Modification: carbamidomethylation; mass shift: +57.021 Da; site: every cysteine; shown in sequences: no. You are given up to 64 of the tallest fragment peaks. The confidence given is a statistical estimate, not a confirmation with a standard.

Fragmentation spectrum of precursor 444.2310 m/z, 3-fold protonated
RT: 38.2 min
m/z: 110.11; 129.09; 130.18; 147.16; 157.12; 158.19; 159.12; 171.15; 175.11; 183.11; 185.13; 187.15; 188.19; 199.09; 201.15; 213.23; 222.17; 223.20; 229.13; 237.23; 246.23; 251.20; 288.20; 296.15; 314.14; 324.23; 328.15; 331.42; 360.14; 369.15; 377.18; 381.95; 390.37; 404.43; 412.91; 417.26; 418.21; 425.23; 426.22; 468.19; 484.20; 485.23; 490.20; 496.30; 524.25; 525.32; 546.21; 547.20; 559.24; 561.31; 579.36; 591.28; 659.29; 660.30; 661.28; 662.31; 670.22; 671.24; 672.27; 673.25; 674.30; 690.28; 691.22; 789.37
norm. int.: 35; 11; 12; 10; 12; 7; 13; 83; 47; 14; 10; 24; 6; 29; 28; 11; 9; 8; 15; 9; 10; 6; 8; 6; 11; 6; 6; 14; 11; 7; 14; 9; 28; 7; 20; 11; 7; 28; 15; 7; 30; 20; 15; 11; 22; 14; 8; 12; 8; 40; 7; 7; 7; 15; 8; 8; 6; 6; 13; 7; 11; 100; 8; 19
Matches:
- RPDDWHVHLR [0.99]
PTMs: none
Formula: C59H87N21O15
Precursor error: +1.6 ppm
Backbone bonds with an ion: 8 of 9
Precursor neutral mass: 1329.671 Da
Order taken from the database: R1-P2
Labelled peaks:
mz,ion
175.11,y1
110.11,imm(H)
484.20,b4
425.23,y3
524.25,y4
789.37,b6-H2O
331.42,y5^2+
159.12,imm(W)
157.12,y1-H2O
129.09,a1
213.23,y3^2+
360.14,y8^3+
185.13,b3^2+
288.20,y2
369.15,b3
404.43,b6^2+
670.22,b5

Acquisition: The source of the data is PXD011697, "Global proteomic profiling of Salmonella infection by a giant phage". Organism: Salmonella phage SPN3US. Sample details: material: cells; medium: M9CA medium with glucose. Protein digestion was performed with trypsin. The mass spectrometer used for acquisition was Orbitrap Fusion Lumos. Fragment masses are of low resolution, good to about 0.5 m/z.